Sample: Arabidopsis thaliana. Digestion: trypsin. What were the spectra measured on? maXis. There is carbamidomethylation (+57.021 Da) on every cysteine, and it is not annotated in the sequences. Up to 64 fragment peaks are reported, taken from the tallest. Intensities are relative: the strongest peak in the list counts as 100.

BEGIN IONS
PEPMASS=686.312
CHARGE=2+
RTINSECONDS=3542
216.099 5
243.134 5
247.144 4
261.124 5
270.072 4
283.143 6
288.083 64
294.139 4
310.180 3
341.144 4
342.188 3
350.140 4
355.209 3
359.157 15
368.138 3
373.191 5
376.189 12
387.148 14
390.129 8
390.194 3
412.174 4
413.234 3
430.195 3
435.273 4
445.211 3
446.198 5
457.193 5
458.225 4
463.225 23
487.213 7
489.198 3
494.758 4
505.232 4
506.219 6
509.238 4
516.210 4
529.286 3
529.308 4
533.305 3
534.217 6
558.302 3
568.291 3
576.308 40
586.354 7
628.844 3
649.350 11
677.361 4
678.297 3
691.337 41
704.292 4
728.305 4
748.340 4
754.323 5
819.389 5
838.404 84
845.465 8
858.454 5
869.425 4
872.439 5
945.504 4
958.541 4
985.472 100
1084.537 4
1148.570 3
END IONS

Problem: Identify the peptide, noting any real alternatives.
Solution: DGDVFFDISGGSR (prob. 99%)

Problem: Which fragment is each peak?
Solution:
  376.189 y(4)
  463.225 y(5) +S
  576.308 y(6) +I
  691.337 y(7) +D
  838.404 y(8) +F
  985.472 y(9) +F
  1084.537 y(10) +V
  288.083 b(3) +DGD
  387.148 b(4) +V
  534.217 b(5) +F
  445.211 y(5)-H2O
  446.198 y(5)-NH3
  558.302 y(6)-H2O
  270.072 b(3)-H2O
  516.210 b(5)-H2O
  359.157 a(4)
  247.144 int(VF)
  509.238 int(DVFF)

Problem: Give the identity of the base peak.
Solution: Ion: y(9). m/z: 985.472. Corresponds to the last 9 residues (FFDISGGSR), charge 1+.